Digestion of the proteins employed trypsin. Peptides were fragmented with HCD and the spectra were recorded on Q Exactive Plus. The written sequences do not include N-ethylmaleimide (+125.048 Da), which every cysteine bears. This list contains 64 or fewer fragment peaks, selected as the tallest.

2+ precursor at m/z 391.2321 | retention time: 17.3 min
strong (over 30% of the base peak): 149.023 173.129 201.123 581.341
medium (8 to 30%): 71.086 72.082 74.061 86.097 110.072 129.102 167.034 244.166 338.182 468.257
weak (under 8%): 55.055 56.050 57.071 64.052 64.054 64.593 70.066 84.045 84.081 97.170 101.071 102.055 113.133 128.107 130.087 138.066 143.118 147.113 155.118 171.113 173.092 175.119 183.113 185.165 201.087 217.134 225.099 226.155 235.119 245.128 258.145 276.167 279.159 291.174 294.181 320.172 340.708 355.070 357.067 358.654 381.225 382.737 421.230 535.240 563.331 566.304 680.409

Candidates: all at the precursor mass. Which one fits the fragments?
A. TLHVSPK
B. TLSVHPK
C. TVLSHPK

Choose C, TVLSHPK.

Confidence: 99%
Fragment matches: 70.066 immonium P | 72.082 immonium V | 74.061 a1 | 84.081 immonium K-17 | 86.097 immonium L/I | 110.072 immonium H | 129.102 y1-18 | 130.087 y1-17 | 147.113 y1 | 173.129 a2 | 183.113 b2-18 | 201.123 b2 | 225.099 int. SH | 226.155 y2-18 | 235.119 int. HP | 244.166 y2 | 291.174 y5^2 | 320.172 int. LSH-18 | 338.182 int. LSH | 340.708 y6^2 | 381.225 y3 | 468.257 y4 | 563.331 y5-18 | 581.341 y5 | 680.409 y6